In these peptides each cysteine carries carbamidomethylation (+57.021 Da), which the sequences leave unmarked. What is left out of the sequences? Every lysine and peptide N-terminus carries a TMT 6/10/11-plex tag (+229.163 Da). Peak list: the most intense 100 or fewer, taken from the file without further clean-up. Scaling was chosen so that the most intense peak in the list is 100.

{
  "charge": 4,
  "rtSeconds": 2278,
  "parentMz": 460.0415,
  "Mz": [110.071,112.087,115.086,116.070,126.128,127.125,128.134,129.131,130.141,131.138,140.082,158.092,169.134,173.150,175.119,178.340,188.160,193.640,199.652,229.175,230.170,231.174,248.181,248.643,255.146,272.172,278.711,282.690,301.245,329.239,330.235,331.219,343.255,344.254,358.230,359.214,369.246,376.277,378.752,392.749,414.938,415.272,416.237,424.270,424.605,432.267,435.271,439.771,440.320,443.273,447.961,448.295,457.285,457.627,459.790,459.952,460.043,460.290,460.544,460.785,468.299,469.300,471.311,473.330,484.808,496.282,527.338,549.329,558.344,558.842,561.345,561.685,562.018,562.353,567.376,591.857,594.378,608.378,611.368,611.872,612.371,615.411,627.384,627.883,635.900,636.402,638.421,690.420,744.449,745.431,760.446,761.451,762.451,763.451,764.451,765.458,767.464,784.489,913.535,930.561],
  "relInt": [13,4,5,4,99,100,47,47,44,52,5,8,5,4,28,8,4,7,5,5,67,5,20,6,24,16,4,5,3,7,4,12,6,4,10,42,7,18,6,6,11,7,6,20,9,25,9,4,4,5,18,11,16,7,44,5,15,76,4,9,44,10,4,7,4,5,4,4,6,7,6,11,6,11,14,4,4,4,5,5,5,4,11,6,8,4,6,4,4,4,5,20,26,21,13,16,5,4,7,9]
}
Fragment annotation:
175.12	y1
272.17	y2
468.30	y4
527.34	y7++
591.86	y8++
627.38	y9++
193.64	b1++
784.49	b5
392.75	b5++
913.54	b6
635.90	b7++
424.27	b7+++
457.29	b8+++
158.09	y1-NH3
255.15	y2-NH3
567.38	b3-NH3
638.42	b4-NH3
767.46	b5-NH3
460.04	prec++++
112.09	immonium R-NH3
230.17	intact tag
126.13	tag reporter
127.13	tag reporter
128.13	tag reporter
129.13	tag reporter
130.14	tag reporter
131.14	tag reporter
231.17	intact tag 13C
424.61	b7+++ 13C
469.30	y4 13C
627.88	y9++ 13C
636.40	b7++ 13C
Shortlist: {"RVVAEEKVPVPR": 0.99}
Modifications: only the fixed ones
Elemental formula: C77[13C]8H147N21[15N]2O21
Calculated monoisotopic mass: 1836.1351 Da
Precursor mass error: +1.0 ppm
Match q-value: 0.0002
Protein's organism: Homo sapiens
Neutral mass: 1836.137 Da
Order taken from the database: P9-V10

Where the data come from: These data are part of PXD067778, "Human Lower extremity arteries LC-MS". Source species: Homo sapiens. The sample: material: lower extremity artery. Digested with trypsin. Note that the data were acquired on TripleTOF 5600 with HCD fragmentation.